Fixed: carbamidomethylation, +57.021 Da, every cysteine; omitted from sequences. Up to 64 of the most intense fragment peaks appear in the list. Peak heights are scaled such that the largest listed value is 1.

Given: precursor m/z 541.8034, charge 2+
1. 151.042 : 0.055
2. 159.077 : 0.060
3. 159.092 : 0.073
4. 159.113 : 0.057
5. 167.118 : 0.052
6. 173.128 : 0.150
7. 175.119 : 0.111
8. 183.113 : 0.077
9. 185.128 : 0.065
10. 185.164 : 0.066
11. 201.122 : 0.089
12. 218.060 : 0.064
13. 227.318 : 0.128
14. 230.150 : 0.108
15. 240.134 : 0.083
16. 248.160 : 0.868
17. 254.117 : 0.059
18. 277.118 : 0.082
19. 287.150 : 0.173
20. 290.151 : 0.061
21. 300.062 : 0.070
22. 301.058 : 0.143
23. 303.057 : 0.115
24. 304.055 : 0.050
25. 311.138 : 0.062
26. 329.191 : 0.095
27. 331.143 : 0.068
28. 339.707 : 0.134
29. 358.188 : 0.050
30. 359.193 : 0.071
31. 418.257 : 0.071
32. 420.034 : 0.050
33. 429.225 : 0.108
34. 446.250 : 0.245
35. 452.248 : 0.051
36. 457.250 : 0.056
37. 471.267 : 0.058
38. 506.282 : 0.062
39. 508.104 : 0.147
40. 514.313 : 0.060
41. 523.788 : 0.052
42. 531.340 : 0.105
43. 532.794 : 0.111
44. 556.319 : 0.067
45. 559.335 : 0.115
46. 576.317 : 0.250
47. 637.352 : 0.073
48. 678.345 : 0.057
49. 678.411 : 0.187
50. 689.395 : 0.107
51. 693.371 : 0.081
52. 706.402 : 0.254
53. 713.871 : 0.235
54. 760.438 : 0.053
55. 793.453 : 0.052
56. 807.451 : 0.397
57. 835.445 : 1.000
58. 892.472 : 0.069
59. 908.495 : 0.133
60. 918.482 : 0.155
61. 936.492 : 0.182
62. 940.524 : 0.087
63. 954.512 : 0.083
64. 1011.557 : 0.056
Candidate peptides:
#1 AAFRLFETK (prob. 99%)
Calculated monoisotopic mass: 1081.5920 Da
Precursor mass error: +0.2 ppm
Matched intensity: 56%
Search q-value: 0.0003
Measured neutral mass: 1081.592 Da
Order not fixed by the main ion series: none
Interpreted peaks:
1. 151.042 : 0.055 unknown
2. 159.077 : 0.060 unknown
3. 159.092 : 0.073 unknown
4. 159.113 : 0.057 unknown
5. 167.118 : 0.052 unknown
6. 173.128 : 0.150 unknown
7. 175.119 : 0.111 unknown
8. 183.113 : 0.077 unknown
9. 185.128 : 0.065 unknown
10. 185.164 : 0.066 unknown
11. 201.122 : 0.089 unknown
12. 218.060 : 0.064 unknown
13. 227.318 : 0.128 unknown
14. 230.150 : 0.108 y2-18
15. 240.134 : 0.083 unknown
16. 248.160 : 0.868 y2
17. 254.117 : 0.059 unknown
18. 277.118 : 0.082 internal FE
19. 287.150 : 0.173 unknown
20. 290.151 : 0.061 b3
21. 300.062 : 0.070 unknown
22. 301.058 : 0.143 unknown
23. 303.057 : 0.115 unknown
24. 304.055 : 0.050 unknown
25. 311.138 : 0.062 unknown
26. 329.191 : 0.095 unknown
27. 331.143 : 0.068 unknown
28. 339.707 : 0.134 unknown
29. 358.188 : 0.050 unknown
30. 359.193 : 0.071 y3-18
31. 418.257 : 0.071 a4
32. 420.034 : 0.050 unknown
33. 429.225 : 0.108 b4-17
34. 446.250 : 0.245 b4
35. 452.248 : 0.051 unknown
36. 457.250 : 0.056 unknown
37. 471.267 : 0.058 unknown
38. 506.282 : 0.062 y8^2
39. 508.104 : 0.147 unknown
40. 514.313 : 0.060 unknown
41. 523.788 : 0.052 unknown
42. 531.340 : 0.105 a5
43. 532.794 : 0.111 prec-18^2
44. 556.319 : 0.067 unknown
45. 559.335 : 0.115 b5
46. 576.317 : 0.250 unknown
47. 637.352 : 0.073 y5
48. 678.345 : 0.057 unknown
49. 678.411 : 0.187 a6
50. 689.395 : 0.107 unknown
51. 693.371 : 0.081 unknown
52. 706.402 : 0.254 b6
53. 713.871 : 0.235 unknown
54. 760.438 : 0.053 unknown
55. 793.453 : 0.052 y6
56. 807.451 : 0.397 a7
57. 835.445 : 1.000 b7
58. 892.472 : 0.069 unknown
59. 908.495 : 0.133 a8
60. 918.482 : 0.155 b8-18
61. 936.492 : 0.182 b8
62. 940.524 : 0.087 y7
63. 954.512 : 0.083 unknown
64. 1011.557 : 0.056 y8

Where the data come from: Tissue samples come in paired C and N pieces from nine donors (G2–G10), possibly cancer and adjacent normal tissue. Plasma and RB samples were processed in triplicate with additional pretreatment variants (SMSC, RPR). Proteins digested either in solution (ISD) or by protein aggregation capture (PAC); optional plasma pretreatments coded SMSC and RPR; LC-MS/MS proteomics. The sample: material: plasma. Digestion enzyme: trypsin. Dissociation method: HCD.